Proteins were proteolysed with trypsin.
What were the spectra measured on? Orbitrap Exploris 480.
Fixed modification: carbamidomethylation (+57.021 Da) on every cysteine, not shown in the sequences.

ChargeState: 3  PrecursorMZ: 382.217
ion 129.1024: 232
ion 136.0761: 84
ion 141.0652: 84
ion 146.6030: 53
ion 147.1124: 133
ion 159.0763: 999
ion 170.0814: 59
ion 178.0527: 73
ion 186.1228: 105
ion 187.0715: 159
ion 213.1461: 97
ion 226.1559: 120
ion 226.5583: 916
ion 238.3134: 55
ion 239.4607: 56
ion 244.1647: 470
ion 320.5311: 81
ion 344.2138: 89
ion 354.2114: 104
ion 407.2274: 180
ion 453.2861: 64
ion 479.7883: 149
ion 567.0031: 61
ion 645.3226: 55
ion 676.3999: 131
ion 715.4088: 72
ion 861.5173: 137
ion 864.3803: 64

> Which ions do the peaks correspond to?
147.1124: y1 | 244.1647: y2 | 407.2274: y3 | 676.3999: y6 | 861.5173: y8 | 479.7883: y9^2 | 187.0715: b2 | 129.1024: y1-18 | 226.1559: y2-18 | 159.0763: a2 | 186.1228: int(GK) | 354.2114: int(APGK) | 136.0761: imm. Y

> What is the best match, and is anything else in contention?
DAPGKAVVYPK
Estimated confidence: 99%

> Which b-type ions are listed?
b2.

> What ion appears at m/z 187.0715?
The m/z 187.0715 peak is b2, meaning the first 2 residues (DA), charge 1+.